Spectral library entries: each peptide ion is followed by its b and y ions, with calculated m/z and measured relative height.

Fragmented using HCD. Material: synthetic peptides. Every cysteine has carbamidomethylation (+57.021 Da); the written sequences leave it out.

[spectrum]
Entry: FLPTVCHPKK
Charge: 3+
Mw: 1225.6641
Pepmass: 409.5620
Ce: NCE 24
m/z;RA;Annotation
147.113;22;y1
261.160;10;b2
372.261;6;y3
384.713;1;y6²⁺
483.763;100;y8²⁺
669.350;5;y5
768.419;9;y6

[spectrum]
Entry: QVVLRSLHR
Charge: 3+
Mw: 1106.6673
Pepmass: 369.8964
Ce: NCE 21
m/z;RA;Annotation
156.593;1;y2²⁺
175.119;12;y1
213.135;1;y3²⁺
228.134;3;b2
312.178;10;y2
327.203;1;b3
334.701;22;y5²⁺
391.243;51;y6²⁺
425.262;1;y3
440.777;100;y7²⁺
490.312;14;y8²⁺
512.294;4;y4

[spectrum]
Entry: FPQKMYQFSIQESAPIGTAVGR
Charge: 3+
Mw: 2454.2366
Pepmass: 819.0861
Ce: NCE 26
m/z;RA;Annotation
175.119;4;y1
232.140;3;y2
385.730;21;y8²⁺
402.246;3;y4
421.248;2;y9²⁺
503.294;2;y5
560.315;17;y6
579.276;3;b9²⁺
635.818;5;b10²⁺
673.399;7;y7
699.847;8;b11²⁺
764.369;8;b12²⁺
770.452;100;y8
795.386;4;b6
807.885;5;b13²⁺
841.489;13;y9
843.403;3;b14²⁺
923.444;5;b7
928.521;30;y10
1057.564;21;y11
1070.513;5;b8
1157.545;7;b9
1185.622;16;y12
1270.629;10;b10
1398.688;4;b11
1685.799;5;b14

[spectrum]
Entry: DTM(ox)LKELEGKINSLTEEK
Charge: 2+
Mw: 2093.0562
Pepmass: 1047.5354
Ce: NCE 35
m/z;RA;Annotation
147.113;66;y1
217.082;40;b2
276.155;48;y2
364.117;100;b3
405.198;16;y3
477.201;21;b4
506.246;53;y4
619.330;17;y5
706.362;30;y6
734.339;16;b6
820.405;32;y7
933.489;14;y8

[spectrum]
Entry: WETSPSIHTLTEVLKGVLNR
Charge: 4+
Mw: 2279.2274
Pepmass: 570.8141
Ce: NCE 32
m/z;RA;Annotation
175.119;3;y1
316.129;25;b2
343.719;13;y6²⁺
400.261;6;y7²⁺
402.246;6;y3
417.177;3;b3
449.795;8;y8²⁺
493.960;14;y13³⁺
501.314;4;y4
504.209;1;b4
514.317;2;y9²⁺
531.654;3;y14³⁺
558.336;58;y5
560.665;4;y15³⁺
564.840;6;y10²⁺
593.016;100;y16³⁺
621.382;13;y11²⁺
622.027;35;y17³⁺
655.709;49;y18³⁺
671.906;30;y12²⁺
686.431;20;y6
691.833;1;b12²⁺
698.723;24;y19³⁺
740.436;27;y13²⁺
796.978;4;y14²⁺
799.515;6;y7
840.494;7;y15²⁺
889.020;25;y16²⁺
932.536;5;y17²⁺
1128.674;1;y10
1241.758;1;y11

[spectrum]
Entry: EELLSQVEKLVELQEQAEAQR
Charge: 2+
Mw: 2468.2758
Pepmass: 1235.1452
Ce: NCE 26
m/z;RA;Annotation
175.119;20;y1
259.092;19;b2
303.178;12;y2
372.177;43;b3
374.215;60;y3
485.261;22;b4
503.257;19;y4
574.294;27;y5
700.351;20;b6
702.353;42;y6
771.418;11;y13²⁺
799.420;35;b7
831.396;30;y7
928.462;27;b8
959.454;54;y8
993.019;17;y17²⁺
1056.557;15;b9
1072.538;57;y9
1169.641;37;b10
1170.624;56;y20²⁺
1201.581;100;y10
1268.710;51;b11
1300.649;87;y11
1397.752;29;b12
1413.733;69;y12
1510.836;13;b13
1541.828;29;y13
1670.871;33;y14
1985.030;9;y17